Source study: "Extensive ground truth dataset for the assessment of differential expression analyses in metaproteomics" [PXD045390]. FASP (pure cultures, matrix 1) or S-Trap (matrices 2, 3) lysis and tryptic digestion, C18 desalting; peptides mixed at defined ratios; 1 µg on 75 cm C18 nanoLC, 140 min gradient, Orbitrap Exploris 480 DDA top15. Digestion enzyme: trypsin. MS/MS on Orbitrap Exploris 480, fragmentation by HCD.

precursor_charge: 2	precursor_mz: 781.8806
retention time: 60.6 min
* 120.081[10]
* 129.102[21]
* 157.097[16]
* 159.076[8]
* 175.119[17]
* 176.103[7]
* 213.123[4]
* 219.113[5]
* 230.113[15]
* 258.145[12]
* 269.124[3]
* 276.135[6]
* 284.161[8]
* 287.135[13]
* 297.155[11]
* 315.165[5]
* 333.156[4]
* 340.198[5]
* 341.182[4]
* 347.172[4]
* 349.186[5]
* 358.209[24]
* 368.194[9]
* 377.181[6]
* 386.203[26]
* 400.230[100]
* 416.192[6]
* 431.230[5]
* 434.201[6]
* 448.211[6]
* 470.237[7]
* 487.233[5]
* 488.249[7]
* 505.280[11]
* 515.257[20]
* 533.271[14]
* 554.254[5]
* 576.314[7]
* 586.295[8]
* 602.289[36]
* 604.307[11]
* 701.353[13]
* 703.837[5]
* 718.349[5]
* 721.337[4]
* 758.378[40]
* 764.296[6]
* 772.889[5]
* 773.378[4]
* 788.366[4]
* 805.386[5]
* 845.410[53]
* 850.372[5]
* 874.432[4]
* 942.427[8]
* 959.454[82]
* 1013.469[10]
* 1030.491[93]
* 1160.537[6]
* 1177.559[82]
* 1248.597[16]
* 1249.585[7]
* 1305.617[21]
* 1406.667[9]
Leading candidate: GVTGAFANSGVSDPQR - 0.99
Modified residues: none | Calculated mass: 1561.7485 Da | Precursor mass error: -1.2 ppm | Bonds covered: 13 of 15 | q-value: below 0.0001 | Stretches of unproven order: G1-V2, P14-Q15
Fragment ions: 120.081 -> imm F; 129.102 -> a2; 157.097 -> b2; 159.076 -> internal-TG; 175.119 -> y1; 219.113 -> internal-AF; 230.113 -> internal-TGA; 258.145 -> b3; 276.135 -> internal-GAF; 297.155 -> b4-18; 315.165 -> b4; 333.156 -> internal-FAN; 347.172 -> internal-GAFA; 358.209 -> a5; 368.194 -> b5-18; 377.181 -> internal-TGAF; 386.203 -> b5; 400.230 -> y3; 505.280 -> a6; 515.257 -> y4; 533.271 -> b6; 576.314 -> a7; 586.295 -> b7-18; 602.289 -> y5; 604.307 -> b7; 701.353 -> y6; 703.837 -> y14(2+); 718.349 -> b8; 758.378 -> y7; 805.386 -> b9; 845.410 -> y8; 942.427 -> y9-17; 959.454 -> y9; 1013.469 -> y10-17; 1030.491 -> y10; 1160.537 -> y11-17; 1177.559 -> y11; 1248.597 -> y12; 1305.617 -> y13; 1406.667 -> y14